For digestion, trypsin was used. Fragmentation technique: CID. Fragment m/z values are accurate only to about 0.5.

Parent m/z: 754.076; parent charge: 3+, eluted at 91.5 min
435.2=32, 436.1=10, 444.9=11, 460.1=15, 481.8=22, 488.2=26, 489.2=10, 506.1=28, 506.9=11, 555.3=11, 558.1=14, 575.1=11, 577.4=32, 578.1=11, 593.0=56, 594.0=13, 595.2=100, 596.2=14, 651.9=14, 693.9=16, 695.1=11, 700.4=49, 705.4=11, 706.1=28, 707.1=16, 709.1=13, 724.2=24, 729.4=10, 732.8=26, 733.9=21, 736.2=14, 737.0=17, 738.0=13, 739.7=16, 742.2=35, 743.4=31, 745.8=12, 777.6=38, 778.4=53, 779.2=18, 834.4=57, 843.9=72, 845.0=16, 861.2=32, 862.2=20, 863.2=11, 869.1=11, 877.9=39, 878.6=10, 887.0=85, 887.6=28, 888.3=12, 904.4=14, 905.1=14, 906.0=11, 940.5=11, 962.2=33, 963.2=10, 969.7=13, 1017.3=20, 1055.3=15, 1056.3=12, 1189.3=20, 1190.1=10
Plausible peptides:
* LGFGLPYLPPAEEVAISALM(ox)R (strong, 90%)
Molecular formula: C105H166N24O29S; Theoretical neutral mass: 2259.1973 Da; Bond coverage: 8 of 20; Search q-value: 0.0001; Neutral mass: 2259.206 Da
Fragment ions:
y3 435.2
y3 isotope 436.1
b5 or y4-18 488.2
y4 506.1
y4 isotope 506.9
y5 593.0
y5 isotope 594.0
y12(2+) 651.9
y13(2+) 700.4
y6 706.1
y6 isotope 707.1
b14(2+) 742.2
b15(2+) 778.4
b16(2+) 834.4
b8 861.2
b8 isotope 862.2
b17(2+) 877.9
y16(2+) 887.0